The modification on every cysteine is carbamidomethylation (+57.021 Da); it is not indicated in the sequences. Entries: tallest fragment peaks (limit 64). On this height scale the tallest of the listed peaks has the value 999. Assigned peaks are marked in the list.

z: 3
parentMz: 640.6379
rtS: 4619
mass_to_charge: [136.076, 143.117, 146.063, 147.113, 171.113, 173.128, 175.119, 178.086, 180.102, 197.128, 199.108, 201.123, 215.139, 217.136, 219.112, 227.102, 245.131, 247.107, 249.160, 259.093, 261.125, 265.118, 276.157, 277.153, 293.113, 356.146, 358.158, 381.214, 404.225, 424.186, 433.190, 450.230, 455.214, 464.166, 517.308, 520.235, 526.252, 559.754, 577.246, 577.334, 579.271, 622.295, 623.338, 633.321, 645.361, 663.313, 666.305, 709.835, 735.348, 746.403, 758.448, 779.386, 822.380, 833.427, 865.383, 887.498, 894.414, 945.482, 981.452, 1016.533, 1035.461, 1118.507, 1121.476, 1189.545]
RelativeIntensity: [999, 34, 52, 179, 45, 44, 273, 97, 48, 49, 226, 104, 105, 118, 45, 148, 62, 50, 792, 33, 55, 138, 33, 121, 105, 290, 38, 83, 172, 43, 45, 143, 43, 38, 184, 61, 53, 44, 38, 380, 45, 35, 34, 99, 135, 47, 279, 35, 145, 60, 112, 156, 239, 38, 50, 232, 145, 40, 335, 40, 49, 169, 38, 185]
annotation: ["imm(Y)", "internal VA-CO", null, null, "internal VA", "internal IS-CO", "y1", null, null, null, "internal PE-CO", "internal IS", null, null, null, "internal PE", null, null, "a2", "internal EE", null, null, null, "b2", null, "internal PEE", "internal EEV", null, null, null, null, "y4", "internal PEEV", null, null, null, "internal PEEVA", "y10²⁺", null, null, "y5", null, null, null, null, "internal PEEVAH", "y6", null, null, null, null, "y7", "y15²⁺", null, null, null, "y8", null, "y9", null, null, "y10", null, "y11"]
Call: YLPEEVAHSDISETSSR
Confidence in the match: near certain
Competing matches: n/a
PTMs: none; Chemical formula: C81H126N22O32; Calculated mass: 1918.8908 Da; Error: +0.5 ppm; Intensity explained: 60%; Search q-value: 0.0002; Source protein: Glutamate receptor ionotropic, NMDA 2A (Grin2a, P35436); Precursor neutral mass: 1918.892 Da; Residues whose order the peaks leave open: Y1-L2, P3-V6, T14-S16

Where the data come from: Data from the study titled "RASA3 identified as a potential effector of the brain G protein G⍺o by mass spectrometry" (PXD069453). In terms of species, the sample is from Mus musculus. The sample: material: whole brain lysate immunoprecipitate; treatment: anti-Gαo IP, GTPγS; dose: 100 µM nucleotide; extract: gel plug in-gel tryptic digest. Digestion enzyme: trypsin. Instrument = Q Exactive Plus.